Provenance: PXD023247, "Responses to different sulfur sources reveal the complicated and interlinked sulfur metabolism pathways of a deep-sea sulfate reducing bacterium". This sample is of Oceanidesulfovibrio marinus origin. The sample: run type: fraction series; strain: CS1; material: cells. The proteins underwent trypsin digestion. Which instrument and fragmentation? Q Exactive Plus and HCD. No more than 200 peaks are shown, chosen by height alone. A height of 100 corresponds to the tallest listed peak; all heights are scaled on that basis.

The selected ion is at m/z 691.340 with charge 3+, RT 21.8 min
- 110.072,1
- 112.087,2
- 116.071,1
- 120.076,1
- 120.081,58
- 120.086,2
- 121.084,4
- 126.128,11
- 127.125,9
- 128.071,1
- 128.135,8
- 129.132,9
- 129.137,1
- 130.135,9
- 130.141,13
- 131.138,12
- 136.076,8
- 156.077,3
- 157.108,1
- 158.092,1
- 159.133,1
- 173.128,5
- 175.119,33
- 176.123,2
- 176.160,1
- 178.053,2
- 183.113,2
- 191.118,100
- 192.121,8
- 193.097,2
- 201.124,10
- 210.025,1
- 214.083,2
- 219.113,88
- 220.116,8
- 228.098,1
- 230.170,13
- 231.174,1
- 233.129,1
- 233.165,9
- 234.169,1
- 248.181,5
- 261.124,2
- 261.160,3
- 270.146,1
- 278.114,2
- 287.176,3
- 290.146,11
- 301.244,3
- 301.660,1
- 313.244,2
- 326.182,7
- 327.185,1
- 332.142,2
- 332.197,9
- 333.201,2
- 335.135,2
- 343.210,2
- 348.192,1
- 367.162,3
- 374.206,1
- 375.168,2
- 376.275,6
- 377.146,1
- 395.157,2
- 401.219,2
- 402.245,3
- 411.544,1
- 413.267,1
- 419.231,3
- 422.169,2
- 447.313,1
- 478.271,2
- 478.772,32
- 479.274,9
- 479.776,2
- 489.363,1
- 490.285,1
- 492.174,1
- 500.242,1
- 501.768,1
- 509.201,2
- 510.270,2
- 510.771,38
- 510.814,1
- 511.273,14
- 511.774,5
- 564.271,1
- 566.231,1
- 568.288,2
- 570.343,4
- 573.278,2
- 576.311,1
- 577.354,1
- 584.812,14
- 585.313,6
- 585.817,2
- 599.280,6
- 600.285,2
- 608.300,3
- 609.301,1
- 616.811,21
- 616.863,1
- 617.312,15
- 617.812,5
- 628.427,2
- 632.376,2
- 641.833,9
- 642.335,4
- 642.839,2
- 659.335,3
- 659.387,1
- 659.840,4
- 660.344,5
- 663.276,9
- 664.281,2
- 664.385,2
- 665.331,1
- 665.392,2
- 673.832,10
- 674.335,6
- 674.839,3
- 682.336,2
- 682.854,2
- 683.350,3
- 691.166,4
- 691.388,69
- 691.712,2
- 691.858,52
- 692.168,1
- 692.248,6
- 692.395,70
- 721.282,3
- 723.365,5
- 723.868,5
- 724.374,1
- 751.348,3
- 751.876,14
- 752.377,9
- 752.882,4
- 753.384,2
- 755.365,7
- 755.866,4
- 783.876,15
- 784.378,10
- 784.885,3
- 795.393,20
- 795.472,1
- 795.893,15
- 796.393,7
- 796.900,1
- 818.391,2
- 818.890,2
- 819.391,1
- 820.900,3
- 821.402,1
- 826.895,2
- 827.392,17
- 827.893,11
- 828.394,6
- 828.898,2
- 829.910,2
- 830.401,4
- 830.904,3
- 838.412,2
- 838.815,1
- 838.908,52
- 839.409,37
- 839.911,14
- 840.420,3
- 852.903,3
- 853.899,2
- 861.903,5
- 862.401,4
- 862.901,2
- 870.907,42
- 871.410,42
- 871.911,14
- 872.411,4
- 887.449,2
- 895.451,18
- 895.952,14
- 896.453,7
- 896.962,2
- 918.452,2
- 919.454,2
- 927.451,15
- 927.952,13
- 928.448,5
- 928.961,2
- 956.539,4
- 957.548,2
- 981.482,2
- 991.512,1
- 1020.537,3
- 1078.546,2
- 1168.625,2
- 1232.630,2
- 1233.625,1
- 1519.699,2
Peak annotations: y1 +R 175.119, y2 +D 290.146, y5 +PM(+15.99)E 663.276, y5^2 332.142, y6 +K(+229.16) 1020.537, y6^2 510.771, y7^2 +D 568.288, y8^2 +P 616.811, y9^2 +N 673.832, y10^2 +Y 755.365, y11^2 +G 783.876, y12^2 +S 827.392, y13^2 +S 870.907, y14^2 +I 927.451, b2 +AF 219.113, b3 +I 332.197, b4 +S 419.231, y1-H2O 157.108, y1-NH3 158.092, y5-CH4SO 599.280, y6-CH4SO 956.539, y6-CH4SO^2 478.772, y6-H2O^2 501.768, y8-CH4SO 1168.625, y8-CH4SO^2 584.812, y8-NH3^2 608.300, y9-CH4SO^2 641.833, y10-CH4SO^2 723.365, y11-CH4SO^2 751.876, y12-CH4SO^2 795.393, y13-CH4SO^2 838.908, y13-H2O^2 861.903, y14-CH4SO^2 895.451, y14-H2O^2 918.452, b4-H2O 401.219, a2 191.118, IS-CO internal 173.128, IS-H2O internal 183.113, IS internal 201.124, FI-CO internal 233.165, FI internal 261.160, YN internal 278.114, GYN internal 335.135, FIS internal 348.192, YNP internal 375.168, SSGY internal 395.157, SGYN internal 422.169, PDK(+229.16) internal 570.343, immonium R-NH3 112.087, immonium F 120.081, immonium Y 136.076, intact tag 230.170, tag reporter 126.128, tag reporter 127.125, tag reporter 128.135, tag reporter 129.132, tag reporter 129.137, tag reporter 130.135, tag reporter 130.141, tag reporter 131.138, immonium F iso1 121.084, y1 iso1 176.123, a2 iso1 192.121, b2 iso1 220.116, intact tag iso1 231.174, FI-CO internal iso1 234.169, b3 iso1 333.201, y6-CH4SO^2 iso1 479.274, y6-CH4SO^2 iso2 479.776, y6^2 iso1 511.273, y6^2 iso2 511.774, y8-CH4SO^2 iso1 585.313, y8-CH4SO^2 iso2 585.817, y5-CH4SO iso1 600.285, y8^2 iso1 617.312, y8^2 iso2 617.812, y9-CH4SO^2 iso1 642.335, y9-CH4SO^2 iso2 642.839, y5 iso1 664.281, y9^2 iso1 674.335, y9^2 iso2 674.839, y10-CH4SO^2 iso1 723.868, y10-CH4SO^2 iso2 724.374, y11-CH4SO^2 iso1 752.377, y11-CH4SO^2 iso2 752.882, y11-CH4SO^2 iso3 753.384, y10^2 iso1 755.866, y11^2 iso1 784.378, y11^2 iso2 784.885, y12-CH4SO^2 iso1 795.893, y12-CH4SO^2 iso2 796.393, y12-CH4SO^2 iso3 796.900, y12^2 iso1 827.893, y12^2 iso2 828.394, y12^2 iso3 828.898, y13-CH4SO^2 iso1 839.409, y13-CH4SO^2 iso2 839.911, y13-CH4SO^2 iso3 840.420, y13-H2O^2 iso1 862.401, y13-H2O^2 iso2 862.901, y13^2 iso1 871.410, y13^2 iso2 871.911, y13^2 iso3 872.411, y14-CH4SO^2 iso1 895.952, y14-CH4SO^2 iso2 896.453, y14-CH4SO^2 iso3 896.962, y14^2 iso1 927.952, y14^2 iso2 928.448, y6-CH4SO iso1 957.548
Top candidate: AFISSGYNPDK(+229.16)PM(+15.99)EDR
Est. probability: 98%
Alternatives: none found
Modified residues: a TMT 6/10/11-plex tag on K11 and oxidation on M13; Molecular formula: C87[13C]4H139N22[15N]O30S; Intensity explained: 75%; Backbone bonds with an ion: 12 of 15; Protein match: Dissimilatory-type sulfite reductase subunit beta (dsrB, A0A6P1ZKV4); Taxon: Oceanidesulfovibrio marinus; Observed mass: 2070.998 Da; Order taken from the database: A1-F2, P12-E14